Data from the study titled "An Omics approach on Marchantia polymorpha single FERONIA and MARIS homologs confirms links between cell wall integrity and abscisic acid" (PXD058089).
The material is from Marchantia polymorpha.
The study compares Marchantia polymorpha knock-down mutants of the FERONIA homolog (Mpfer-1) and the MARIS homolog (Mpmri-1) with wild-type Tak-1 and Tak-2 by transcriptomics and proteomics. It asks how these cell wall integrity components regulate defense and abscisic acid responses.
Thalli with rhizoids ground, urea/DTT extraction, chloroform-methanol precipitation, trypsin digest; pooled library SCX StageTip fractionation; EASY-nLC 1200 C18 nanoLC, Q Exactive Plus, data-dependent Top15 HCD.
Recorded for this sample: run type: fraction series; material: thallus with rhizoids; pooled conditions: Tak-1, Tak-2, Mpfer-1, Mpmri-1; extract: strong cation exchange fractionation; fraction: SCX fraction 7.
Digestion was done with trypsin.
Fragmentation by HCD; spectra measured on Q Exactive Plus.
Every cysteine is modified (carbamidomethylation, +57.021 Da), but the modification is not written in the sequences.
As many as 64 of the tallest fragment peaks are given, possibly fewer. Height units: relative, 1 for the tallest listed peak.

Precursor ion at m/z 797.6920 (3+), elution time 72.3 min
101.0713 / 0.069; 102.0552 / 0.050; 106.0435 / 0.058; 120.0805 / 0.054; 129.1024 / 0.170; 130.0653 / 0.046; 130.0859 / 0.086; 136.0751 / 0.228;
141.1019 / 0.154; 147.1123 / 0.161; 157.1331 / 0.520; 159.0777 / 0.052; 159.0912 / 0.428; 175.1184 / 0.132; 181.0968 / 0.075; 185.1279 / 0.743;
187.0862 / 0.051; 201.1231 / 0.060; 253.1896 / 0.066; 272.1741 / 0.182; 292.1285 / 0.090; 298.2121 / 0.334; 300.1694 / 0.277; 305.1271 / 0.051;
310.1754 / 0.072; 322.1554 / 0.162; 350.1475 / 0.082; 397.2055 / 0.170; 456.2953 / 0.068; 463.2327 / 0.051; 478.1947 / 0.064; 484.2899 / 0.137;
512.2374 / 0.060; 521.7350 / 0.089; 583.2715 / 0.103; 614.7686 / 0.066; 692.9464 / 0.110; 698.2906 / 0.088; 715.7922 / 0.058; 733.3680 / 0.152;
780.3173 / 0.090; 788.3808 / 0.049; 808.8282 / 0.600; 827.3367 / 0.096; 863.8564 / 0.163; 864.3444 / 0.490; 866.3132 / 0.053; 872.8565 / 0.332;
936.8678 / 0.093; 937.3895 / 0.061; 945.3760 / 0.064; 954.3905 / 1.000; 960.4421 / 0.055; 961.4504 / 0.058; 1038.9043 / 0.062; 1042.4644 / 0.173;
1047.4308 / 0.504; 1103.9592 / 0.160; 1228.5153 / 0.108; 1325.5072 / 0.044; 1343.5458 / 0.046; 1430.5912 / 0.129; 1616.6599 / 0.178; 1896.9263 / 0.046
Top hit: ALLWYQGESDADSKEDADSYK, firm
Modifications: none
Molecular formula: C104H151N25O40
Calculated mass: 2390.0550 Da
Precursor error: -0.4 ppm
Intensity explained: 85%
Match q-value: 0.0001
Neutral mass: 2390.054 Da
Order not fixed by the main ion series: A1-L2, A11-D12, S13-K14
Fragment assignments: y1 = 147.1123, y2 = 310.1754, y3 = 397.2055, y4 = 512.2374, y5 = 583.2715, y6 = 698.2906, y7 = 827.3367, y9 = 1042.4644, y9^2 = 521.7350, y11 = 1228.5153, y11^2 = 614.7686, y12 = 1343.5458, y13 = 1430.5912, y13^2 = 715.7922, y14^2 = 780.3173, y15 = 1616.6599, y15^2 = 808.8282, y16^2 = 872.8565, y17^2 = 954.3905, y18^2 = 1047.4308, y19^2 = 1103.9592, b2 = 185.1279, b3 = 298.2121, b4 = 484.2899, y1-H2O = 129.1024, y1-NH3 = 130.0859, y16-H2O^2 = 863.8564, y16-NH3^2 = 864.3444, y17-H2O^2 = 945.3760, y18-NH3^2 = 1038.9043, a2 = 157.1331, a4 = 456.2953, int LW-CO = 272.1741, int YQ = 292.1285, int LW = 300.1694, int WY-CO = 322.1554, int WY = 350.1475, int LWY = 463.2327, int YQGE = 478.1947, immonium Q = 101.0713, immonium E = 102.0552, immonium Y = 136.0751, immonium W = 159.0912